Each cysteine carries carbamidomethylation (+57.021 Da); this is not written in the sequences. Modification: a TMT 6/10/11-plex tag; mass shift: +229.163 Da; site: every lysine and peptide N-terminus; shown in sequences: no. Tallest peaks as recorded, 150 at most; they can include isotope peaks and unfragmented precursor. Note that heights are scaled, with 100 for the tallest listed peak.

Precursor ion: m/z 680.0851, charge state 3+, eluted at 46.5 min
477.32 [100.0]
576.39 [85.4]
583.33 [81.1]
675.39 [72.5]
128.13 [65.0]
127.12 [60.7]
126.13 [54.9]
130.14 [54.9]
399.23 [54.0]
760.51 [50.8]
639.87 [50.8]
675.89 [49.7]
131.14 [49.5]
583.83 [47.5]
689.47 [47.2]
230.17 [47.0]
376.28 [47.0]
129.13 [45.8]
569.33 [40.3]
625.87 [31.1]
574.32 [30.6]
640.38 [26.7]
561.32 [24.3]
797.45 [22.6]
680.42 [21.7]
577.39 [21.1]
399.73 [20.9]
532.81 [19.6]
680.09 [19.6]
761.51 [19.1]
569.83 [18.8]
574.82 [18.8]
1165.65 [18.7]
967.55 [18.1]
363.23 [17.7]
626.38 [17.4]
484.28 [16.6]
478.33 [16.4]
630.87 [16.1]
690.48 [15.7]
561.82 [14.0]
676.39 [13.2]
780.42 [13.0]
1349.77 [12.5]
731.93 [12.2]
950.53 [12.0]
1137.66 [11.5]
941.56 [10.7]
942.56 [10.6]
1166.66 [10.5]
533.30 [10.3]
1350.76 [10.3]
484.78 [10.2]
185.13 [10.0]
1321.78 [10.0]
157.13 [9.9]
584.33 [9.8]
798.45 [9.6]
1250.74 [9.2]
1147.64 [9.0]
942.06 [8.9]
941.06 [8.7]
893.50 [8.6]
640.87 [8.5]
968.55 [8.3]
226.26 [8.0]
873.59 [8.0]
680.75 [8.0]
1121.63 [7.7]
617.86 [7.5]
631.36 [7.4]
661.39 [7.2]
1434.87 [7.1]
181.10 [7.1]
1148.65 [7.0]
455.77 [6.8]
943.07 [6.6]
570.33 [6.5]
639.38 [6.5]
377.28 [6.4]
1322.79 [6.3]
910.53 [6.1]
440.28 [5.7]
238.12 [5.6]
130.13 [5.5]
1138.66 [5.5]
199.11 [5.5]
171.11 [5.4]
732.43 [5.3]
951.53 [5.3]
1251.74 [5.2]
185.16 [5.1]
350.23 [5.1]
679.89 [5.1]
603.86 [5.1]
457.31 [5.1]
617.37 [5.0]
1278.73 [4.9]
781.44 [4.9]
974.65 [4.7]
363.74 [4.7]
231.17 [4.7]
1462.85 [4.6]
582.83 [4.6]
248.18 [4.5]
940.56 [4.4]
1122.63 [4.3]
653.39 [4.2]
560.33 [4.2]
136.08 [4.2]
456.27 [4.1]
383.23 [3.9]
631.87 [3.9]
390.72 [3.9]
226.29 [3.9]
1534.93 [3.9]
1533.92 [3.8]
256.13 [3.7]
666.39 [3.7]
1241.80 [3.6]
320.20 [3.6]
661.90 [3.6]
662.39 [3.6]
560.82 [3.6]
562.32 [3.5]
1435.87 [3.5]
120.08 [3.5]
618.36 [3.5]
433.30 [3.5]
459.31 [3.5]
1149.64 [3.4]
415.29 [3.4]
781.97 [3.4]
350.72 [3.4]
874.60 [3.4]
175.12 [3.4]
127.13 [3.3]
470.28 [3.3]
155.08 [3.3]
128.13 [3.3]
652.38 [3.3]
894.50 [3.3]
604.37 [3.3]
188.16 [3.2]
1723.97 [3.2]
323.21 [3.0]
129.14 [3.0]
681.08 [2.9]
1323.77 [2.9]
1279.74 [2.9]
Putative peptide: ARPQDLGPTIAIVTK (high)
Mods: only the fixed ones
Formula: C86[13C]8H162N22[15N]2O25
Mass error: -0.9 ppm
Share of listed intensity explained: 81%
Bond coverage: 11 of 14
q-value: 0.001
From protein: TBC1 domain family member 5 (TBC1D5, Q92609)
Location: 286-300
Taxon: Homo sapiens
Specificity: one end was not made by the enzyme
What each peak is:
477.32	y2
576.39	y3
583.33	b9++
675.39	b11++
128.13	reporter ion
127.12	reporter ion
126.13	reporter ion
130.14	reporter ion
399.23	b5++
760.51	y5
639.87	b10++
675.89	b11++ M+1
131.14	reporter ion
583.83	b9++ M+1
689.47	y4
230.17	whole tag
376.28	y1
129.13	reporter ion
574.32	b9-H2O++
640.38	b10++ M+1
797.45	b5
680.42	prec+++ M+1
577.39	y3 M+1
399.73	b5++ M+1
532.81	b8++
680.09	prec+++
761.51	y5 M+1
574.82	b9-H2O++ M+1
1165.65	b9
967.55	b7
484.28	b7++
478.33	y2 M+1
630.87	b10-H2O++
690.48	y4 M+1
676.39	b11++ M+2
780.42	b5-NH3
1349.77	b11
731.93	b12++
950.53	b7-NH3
1137.66	a9
1166.66	b9 M+1
533.30	b8++ M+1
1350.76	b11 M+1
484.78	b7++ M+1
185.13	int IA
1321.78	a11
157.13	int IA-CO
584.33	b9++ M+2
798.45	b5 M+1
1250.74	a10
1147.64	b9-H2O
893.50	b6-NH3
640.87	b10++ M+2
968.55	b7 M+1
873.59	y6
680.75	prec+++ M+2
631.36	b10-H2O++ M+1
181.10	int PT-H2O
1148.65	b9-H2O M+1
455.77	b6++
377.28	y1 M+1
1322.79	a11 M+1
910.53	b6
440.28	b2-NH3
238.12	int GPT-H2O
130.13	reporter ion
1138.66	a9 M+1
199.11	int PT
171.11	int LG
732.43	b12++ M+1
951.53	b7-NH3 M+1
1251.74	a10 M+1
457.31	b2
1278.73	b10
974.65	y7
231.17	whole tag M+1
1462.85	b12
456.27	b6++ M+1
383.23	int PTIA
631.87	b10-H2O++ M+2
390.72	b5-NH3++
256.13	int GPT
666.39	b11-H2O++
1241.80	y10
459.31	y2-H2O
874.60	y6 M+1
127.13	reporter ion
155.08	int GP
128.13	reporter ion
129.14	reporter ion
681.08	prec+++ M+3
1279.74	b10 M+1

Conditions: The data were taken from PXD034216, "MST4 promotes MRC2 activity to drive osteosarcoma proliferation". Sample organism: Homo sapiens. Conditions of this sample: strain: SaOS-2; material: osteosarcoma cells; tmt mix: MST4 overexpression and empty vector control, three replicates each. enzyme=trypsin. Run on Orbitrap Fusion, fragmented with HCD.